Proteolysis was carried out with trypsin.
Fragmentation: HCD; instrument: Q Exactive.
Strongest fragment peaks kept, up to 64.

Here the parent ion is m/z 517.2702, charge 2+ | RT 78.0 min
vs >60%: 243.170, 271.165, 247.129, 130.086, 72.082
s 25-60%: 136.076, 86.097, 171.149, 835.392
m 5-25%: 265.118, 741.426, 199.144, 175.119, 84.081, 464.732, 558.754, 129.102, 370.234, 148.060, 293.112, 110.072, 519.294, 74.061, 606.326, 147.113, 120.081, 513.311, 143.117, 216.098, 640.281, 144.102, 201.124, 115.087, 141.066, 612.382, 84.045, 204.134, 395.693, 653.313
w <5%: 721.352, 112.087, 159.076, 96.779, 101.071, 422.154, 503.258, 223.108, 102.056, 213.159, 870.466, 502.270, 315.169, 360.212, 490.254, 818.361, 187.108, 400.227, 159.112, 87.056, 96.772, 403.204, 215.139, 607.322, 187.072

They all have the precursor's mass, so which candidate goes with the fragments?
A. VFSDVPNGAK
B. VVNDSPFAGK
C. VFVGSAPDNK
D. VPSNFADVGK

Chosen: B (VVNDSPFAGK).

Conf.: confident
What each peak is:
72.082  imm. V
84.081  imm. K-NH3
87.056  imm. N
120.081  imm. F
129.102  y1-H2O
130.086  y1-NH3
147.113  y1
171.149  a2
187.108  y2-NH3
199.144  b2
204.134  y2
502.270  y5-NH3
519.294  y5
606.326  y6
721.352  y7
818.361  y8-NH3
835.392  y8